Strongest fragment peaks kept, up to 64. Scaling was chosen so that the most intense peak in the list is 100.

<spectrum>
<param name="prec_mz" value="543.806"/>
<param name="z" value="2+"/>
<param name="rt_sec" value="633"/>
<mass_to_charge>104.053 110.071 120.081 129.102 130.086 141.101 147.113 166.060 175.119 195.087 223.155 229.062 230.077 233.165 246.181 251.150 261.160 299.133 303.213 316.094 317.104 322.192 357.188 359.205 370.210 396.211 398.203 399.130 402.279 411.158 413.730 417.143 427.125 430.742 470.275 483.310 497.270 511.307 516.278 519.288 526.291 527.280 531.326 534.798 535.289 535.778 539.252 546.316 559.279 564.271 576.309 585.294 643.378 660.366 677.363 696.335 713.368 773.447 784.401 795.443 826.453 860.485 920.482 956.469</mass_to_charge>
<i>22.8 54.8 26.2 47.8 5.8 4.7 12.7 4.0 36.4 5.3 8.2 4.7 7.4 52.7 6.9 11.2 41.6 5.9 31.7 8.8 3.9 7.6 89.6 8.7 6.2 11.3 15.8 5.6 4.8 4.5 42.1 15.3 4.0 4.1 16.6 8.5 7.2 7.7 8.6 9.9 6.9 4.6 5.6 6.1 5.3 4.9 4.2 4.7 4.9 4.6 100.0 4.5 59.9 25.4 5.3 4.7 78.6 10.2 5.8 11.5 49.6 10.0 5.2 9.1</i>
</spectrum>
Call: FLLHGSEKR
Confidence in the match: near certain
Molecular formula: C49H79N15O13
Protein match: HEAT repeat domain-containing protein (Amuc_0420, B2UNE6)
Position in protein: 398-406
Taxon: Akkermansia muciniphila
Observed mass: 1085.597 Da
Stretches of unproven order: S6-E7
Matched peaks: [(110.071, "imm. H"), (120.081, "imm. F"), (175.119, "y1"), (195.087, "int. HG"), (223.155, "int. LH-CO"), (233.165, "a2"), (251.150, "int. LH"), (261.160, "b2"), (303.213, "y2"), (357.188, "y6^2"), (413.730, "y7^2"), (470.275, "y8^2"), (483.310, "a4"), (511.307, "b4"), (519.288, "y4"), (534.798, "prec-H2O^2"), (535.289, "prec-NH3^2"), (559.279, "y5-NH3"), (576.309, "y5"), (713.368, "y6"), (784.401, "b7"), (826.453, "y7")]

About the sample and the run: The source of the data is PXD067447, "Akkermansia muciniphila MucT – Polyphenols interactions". The biological material was derived from Akkermansia muciniphila ATCC BAA-835. The sample: strain: MucT (ATCC BAA-835); material: cells; medium: basal medium; treatment: vehicle control; time: 21 h. The sample was digested using trypsin. Acquisition: HCD on Orbitrap Exploris 480.